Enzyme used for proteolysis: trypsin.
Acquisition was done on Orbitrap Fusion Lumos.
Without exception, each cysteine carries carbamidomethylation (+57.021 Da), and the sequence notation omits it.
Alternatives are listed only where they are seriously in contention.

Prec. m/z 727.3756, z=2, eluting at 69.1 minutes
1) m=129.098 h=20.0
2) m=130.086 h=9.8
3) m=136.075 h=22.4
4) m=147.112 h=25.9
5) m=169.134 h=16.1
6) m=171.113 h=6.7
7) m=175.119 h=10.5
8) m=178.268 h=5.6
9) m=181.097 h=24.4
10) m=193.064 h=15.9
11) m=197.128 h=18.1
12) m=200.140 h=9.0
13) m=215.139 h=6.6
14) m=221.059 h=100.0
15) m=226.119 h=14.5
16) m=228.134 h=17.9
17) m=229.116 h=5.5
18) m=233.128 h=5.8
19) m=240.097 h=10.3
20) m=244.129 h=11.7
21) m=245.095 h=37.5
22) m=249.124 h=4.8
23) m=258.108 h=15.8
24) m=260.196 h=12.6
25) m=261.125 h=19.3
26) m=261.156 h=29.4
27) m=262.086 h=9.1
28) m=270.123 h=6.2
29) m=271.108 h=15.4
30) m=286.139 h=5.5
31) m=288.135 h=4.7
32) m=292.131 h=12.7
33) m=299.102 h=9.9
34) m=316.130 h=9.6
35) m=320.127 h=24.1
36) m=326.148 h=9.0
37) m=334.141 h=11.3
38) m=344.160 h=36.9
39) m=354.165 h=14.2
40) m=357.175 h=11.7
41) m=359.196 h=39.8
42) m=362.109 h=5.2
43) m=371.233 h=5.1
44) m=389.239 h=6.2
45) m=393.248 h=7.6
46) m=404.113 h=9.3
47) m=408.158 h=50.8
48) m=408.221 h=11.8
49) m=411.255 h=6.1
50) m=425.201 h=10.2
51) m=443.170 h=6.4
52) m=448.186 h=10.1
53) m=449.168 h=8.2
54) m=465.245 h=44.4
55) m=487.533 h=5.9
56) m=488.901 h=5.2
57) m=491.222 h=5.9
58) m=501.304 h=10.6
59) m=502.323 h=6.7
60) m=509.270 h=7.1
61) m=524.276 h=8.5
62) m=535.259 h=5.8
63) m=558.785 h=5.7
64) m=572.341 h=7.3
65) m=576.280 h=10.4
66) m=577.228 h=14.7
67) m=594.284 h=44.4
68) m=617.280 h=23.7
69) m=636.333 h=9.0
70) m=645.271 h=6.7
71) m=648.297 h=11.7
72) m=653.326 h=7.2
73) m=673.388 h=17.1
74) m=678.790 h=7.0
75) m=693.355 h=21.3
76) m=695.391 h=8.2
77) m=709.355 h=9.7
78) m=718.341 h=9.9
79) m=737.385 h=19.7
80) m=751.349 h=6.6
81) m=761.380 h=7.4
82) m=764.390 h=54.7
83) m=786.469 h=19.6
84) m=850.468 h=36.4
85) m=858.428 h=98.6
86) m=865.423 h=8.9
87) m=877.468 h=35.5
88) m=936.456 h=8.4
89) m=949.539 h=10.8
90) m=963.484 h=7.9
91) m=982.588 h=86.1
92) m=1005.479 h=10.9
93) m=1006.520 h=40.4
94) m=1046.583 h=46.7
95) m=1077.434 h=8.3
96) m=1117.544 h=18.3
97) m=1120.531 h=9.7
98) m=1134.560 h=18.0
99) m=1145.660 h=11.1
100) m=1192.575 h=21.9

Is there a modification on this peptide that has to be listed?
Affirmative: oxidation on M1 and oxidation on M9.

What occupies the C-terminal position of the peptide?
K, lysine.

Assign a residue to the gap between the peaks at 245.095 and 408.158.
gap=163.063; residue=tyrosine (Y); residue mass=163.063

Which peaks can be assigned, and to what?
{"y1": 147.112, "y2": 260.196, "y6": 636.333, "y7": 737.385, "y8": 850.468, "y9": 949.539, "y10": 1046.583, "b2": 245.095, "b3": 408.158, "y1-NH3": 130.086, "y5-CH4SO": 501.304, "y6-CH4SO": 572.341, "y7-CH4SO": 673.388, "y8-CH4SO": 786.469, "y10-CH4SO": 982.588, "y11-CH4SO": 1145.660, "b2-CH4SO": 181.097, "b3-CH4SO": 344.160, "Imm-Y": 136.075}

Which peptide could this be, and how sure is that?
M(ox)PYPVITAM(ox)GTLK (99%)

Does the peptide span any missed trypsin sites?
None.